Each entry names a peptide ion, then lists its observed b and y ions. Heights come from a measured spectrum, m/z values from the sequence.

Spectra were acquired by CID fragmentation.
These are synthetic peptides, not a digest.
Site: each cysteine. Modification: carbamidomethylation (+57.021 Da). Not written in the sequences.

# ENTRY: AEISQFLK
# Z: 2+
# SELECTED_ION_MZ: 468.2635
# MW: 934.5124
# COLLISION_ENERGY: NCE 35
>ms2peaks
147.113=5.0 = y1;
201.087=46.0 = b2;
260.197=3.0 = y2;
314.171=12.0 = b3;
368.224=9.0 = y6^2+;
401.203=4.0 = b4;
407.265=5.0 = y3;
432.745=3.0 = y7^2+;
529.262=2.0 = b5;
535.324=9.0 = y4;
622.356=52.0 = y5;
676.330=3.0 = b6;
735.440=100.0 = y6;
789.414=11.0 = b7
$$$$

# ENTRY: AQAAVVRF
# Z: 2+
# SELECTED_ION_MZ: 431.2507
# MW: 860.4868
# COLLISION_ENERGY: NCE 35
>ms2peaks
166.086=18.0 = y1;
200.103=46.0 = b2;
271.140=27.0 = b3;
322.187=12.0 = y2;
331.703=2.0 = y6^2+;
342.177=14.0 = b4;
348.711=33.0 = b7^2+;
395.732=7.0 = y7^2+;
421.256=35.0 = y3;
441.246=13.0 = b5;
520.324=26.0 = y4;
540.314=7.0 = b6;
591.361=42.0 = y5;
662.398=100.0 = y6;
696.415=17.0 = b7
$$$$

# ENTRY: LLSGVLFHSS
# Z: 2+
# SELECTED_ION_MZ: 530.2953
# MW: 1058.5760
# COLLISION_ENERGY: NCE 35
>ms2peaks
193.082=2.0 = y2;
227.175=47.0 = b2;
314.207=7.0 = b3;
330.141=18.0 = y3;
345.184=4.0 = y6^2+;
371.229=4.0 = b4;
417.211=11.0 = y8^2+;
434.258=13.0 = b8^2+;
470.297=40.0 = b5;
473.753=24.0 = y9^2+;
477.209=28.0 = y4;
477.774=16.0 = b9^2+;
583.381=22.0 = b6;
590.293=38.0 = y5;
689.362=15.0 = y6;
730.450=4.0 = b7;
746.383=19.0 = y7;
833.415=100.0 = y8;
867.509=14.0 = b8
$$$$

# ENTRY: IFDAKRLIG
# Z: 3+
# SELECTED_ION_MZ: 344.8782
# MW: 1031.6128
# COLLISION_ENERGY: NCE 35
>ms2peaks
229.658=5.0 = y4^2+;
261.160=18.0 = b2;
288.163=3.0 = b5^2+;
293.705=3.0 = y5^2+;
329.224=66.0 = y6^2+;
376.187=17.0 = b3;
386.737=100.0 = y7^2+;
447.224=2.0 = b4;
458.309=7.0 = y4;
460.272=100.0 = y8^2+;
575.319=3.0 = b5
$$$$

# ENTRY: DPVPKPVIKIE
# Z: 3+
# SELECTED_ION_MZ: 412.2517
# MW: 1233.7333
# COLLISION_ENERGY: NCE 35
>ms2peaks
213.087=5.0 = b2;
251.665=2.0 = y4^2+;
312.155=16.0 = b3;
317.682=2.0 = b6^2+;
349.726=8.0 = y6^2+;
367.216=4.0 = b7^2+;
389.239=3.0 = y3;
462.300=100.0 = y8^2+;
502.324=9.0 = y4;
511.834=28.0 = y9^2+;
560.360=3.0 = y10^2+;
601.392=1.0 = y5;
698.445=15.0 = y6
$$$$

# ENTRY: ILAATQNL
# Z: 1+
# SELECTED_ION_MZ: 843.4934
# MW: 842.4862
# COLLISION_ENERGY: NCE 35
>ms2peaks
246.145=2.0 = y2;
298.213=5.0 = b3;
369.250=13.0 = b4;
374.203=24.0 = y3;
470.297=20.0 = b5;
475.251=51.0 = y4;
546.288=37.0 = y5;
598.356=100.0 = b6;
617.325=75.0 = y6;
712.399=95.0 = b7;
730.409=13.0 = y7
$$$$

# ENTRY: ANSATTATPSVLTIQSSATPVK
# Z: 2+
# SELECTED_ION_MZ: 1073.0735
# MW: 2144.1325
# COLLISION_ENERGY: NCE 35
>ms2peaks
343.234=3.0 = y3;
444.282=3.0 = y4;
445.204=1.0 = b5;
515.319=2.0 = y5;
546.252=2.0 = b6;
602.351=2.0 = y6;
617.289=3.0 = b7;
665.882=3.0 = y13^2+;
689.383=4.0 = y7;
714.409=1.0 = y14^2+;
718.337=7.0 = b8;
800.451=3.0 = y16^2+;
817.441=12.0 = y8;
901.499=3.0 = y18^2+;
902.421=2.0 = b10;
930.525=6.0 = y9;
937.017=1.0 = y19^2+;
980.534=3.0 = y20^2+;
1001.490=5.0 = b11;
1031.573=14.0 = y10;
1037.555=4.0 = y21^2+;
1114.574=3.0 = b12;
1144.657=19.0 = y11;
1215.622=2.0 = b13;
1243.726=3.0 = y12;
1328.706=2.0 = b14;
1330.758=3.0 = y13;
1427.810=100.0 = y14;
1456.764=1.0 = b15;
1528.858=35.0 = y15;
1599.895=8.0 = y16;
1700.943=4.0 = y17;
1701.865=5.0 = b18;
1801.991=2.0 = y18;
1802.913=5.0 = b19
$$$$

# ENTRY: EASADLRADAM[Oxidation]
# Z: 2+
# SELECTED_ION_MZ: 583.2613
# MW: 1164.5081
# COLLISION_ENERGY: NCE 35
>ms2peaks
166.053=15.0 = y1;
201.087=5.0 = b2;
237.090=34.0 = y2;
288.119=3.0 = b3;
346.673=2.0 = y6^2+;
352.117=14.0 = y3;
359.156=3.0 = b4;
372.188=3.0 = b7^2+;
404.187=3.0 = y7^2+;
423.154=31.0 = y4;
439.705=12.0 = y8^2+;
465.220=5.0 = b9^2+;
474.183=35.0 = b5;
483.221=51.0 = y9^2+;
500.738=26.0 = b10^2+;
518.740=8.0 = y10^2+;
579.255=1.0 = y5;
692.340=66.0 = y6;
743.368=19.0 = b7;
807.367=68.0 = y7;
814.405=12.0 = b8;
878.404=25.0 = y8;
929.432=34.0 = b9;
965.436=40.0 = y9;
1000.469=100.0 = b10;
1036.473=2.0 = y10
$$$$

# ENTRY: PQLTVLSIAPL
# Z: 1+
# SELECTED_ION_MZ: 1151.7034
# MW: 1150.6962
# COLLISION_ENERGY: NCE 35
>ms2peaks
339.203=6.1 = b3;
440.250=4.1 = b4;
539.319=10.2 = b5;
652.403=38.8 = b6;
739.435=12.2 = b7;
852.519=32.6 = b8;
923.556=100.0 = b9;
1020.609=6.1 = b10
$$$$

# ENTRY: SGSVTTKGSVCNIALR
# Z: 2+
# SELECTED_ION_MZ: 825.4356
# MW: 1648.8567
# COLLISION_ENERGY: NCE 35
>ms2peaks
288.203=1.0 = y2;
331.161=2.0 = b4;
359.240=4.0 = y3;
432.209=2.0 = b5;
452.740=1.0 = b10^2+;
472.324=2.0 = y4;
533.257=3.0 = b6;
559.311=6.0 = y10^2+;
586.367=4.0 = y5;
609.835=4.0 = y11^2+;
660.359=14.0 = y12^2+;
661.352=6.0 = b7;
709.893=5.0 = y13^2+;
718.373=7.0 = b8;
746.398=14.0 = y6;
753.409=3.0 = y14^2+;
781.920=2.0 = y15^2+;
805.405=4.0 = b9;
845.466=8.0 = y7;
904.473=3.0 = b10;
932.498=16.0 = y8;
989.520=100.0 = y9;
1117.615=22.0 = y10;
1178.547=1.0 = b12;
1218.662=14.0 = y11;
1291.631=3.0 = b13;
1319.710=10.0 = y12;
1362.668=1.0 = b14;
1475.752=3.0 = b15
$$$$

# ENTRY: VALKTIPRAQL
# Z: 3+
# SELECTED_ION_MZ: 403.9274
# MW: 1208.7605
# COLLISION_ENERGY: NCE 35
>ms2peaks
132.102=3.0 = y1;
171.113=8.0 = b2;
284.197=9.0 = b3;
292.679=19.0 = y5^2+;
313.715=13.0 = b6^2+;
440.292=3.0 = b8^2+;
475.811=3.0 = b9^2+;
513.340=3.0 = b5;
520.335=25.0 = y9^2+;
539.840=100.0 = b10^2+;
555.853=10.0 = y10^2+;
584.352=21.0 = y5;
626.424=8.0 = b6
$$$$

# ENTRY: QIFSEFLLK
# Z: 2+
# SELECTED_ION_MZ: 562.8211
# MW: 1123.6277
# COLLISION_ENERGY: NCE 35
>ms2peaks
242.150=20.7 = b2;
260.197=27.2 = y2;
260.678=5.4 = y4^2+;
373.281=31.5 = y3;
389.218=4.3 = b3;
442.250=100.0 = y7^2+;
476.250=3.3 = b4;
498.792=4.3 = y8^2+;
520.349=66.3 = y4;
649.392=38.0 = y5;
736.424=83.7 = y6;
752.361=3.3 = b6;
865.445=1.1 = b7;
883.492=69.6 = y7;
978.529=4.3 = b8;
996.576=2.2 = y8
$$$$

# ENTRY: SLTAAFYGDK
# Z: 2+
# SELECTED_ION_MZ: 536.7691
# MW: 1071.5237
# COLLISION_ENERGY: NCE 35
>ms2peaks
201.123=18.0 = b2;
262.140=2.0 = y2;
302.171=10.0 = b3;
319.161=6.0 = y3;
373.208=5.0 = b4;
436.711=21.0 = y8^2+;
444.245=10.0 = b5;
482.225=11.0 = y4;
493.253=1.0 = y9^2+;
591.314=5.0 = b6;
629.293=24.0 = y5;
700.330=31.0 = y6;
754.377=3.0 = b7;
771.367=26.0 = y7;
811.398=1.0 = b8;
872.415=100.0 = y8;
926.425=2.0 = b9
$$$$

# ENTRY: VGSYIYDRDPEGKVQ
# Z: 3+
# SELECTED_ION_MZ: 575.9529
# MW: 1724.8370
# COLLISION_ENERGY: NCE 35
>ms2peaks
244.129=5.9 = b3;
246.145=2.9 = y2;
329.182=60.3 = y6^2+;
386.695=2.9 = y7^2+;
407.193=5.9 = b4;
431.261=10.3 = y4;
464.746=10.3 = y8^2+;
477.738=2.9 = b8^2+;
520.277=20.6 = b5;
522.259=32.3 = y9^2+;
535.251=38.2 = b9^2+;
560.304=13.2 = y5;
603.791=100.0 = y10^2+;
648.299=4.4 = b11^2+;
657.357=35.3 = y6;
660.333=70.6 = y11^2+;
683.340=2.9 = b6;
740.857=8.8 = b13^2+;
741.865=30.9 = y12^2+;
772.384=4.4 = y7;
785.381=72.1 = y13^2+;
790.391=38.2 = b14^2+;
798.367=4.4 = b7;
813.892=36.8 = y14^2+;
1069.495=16.2 = b9
$$$$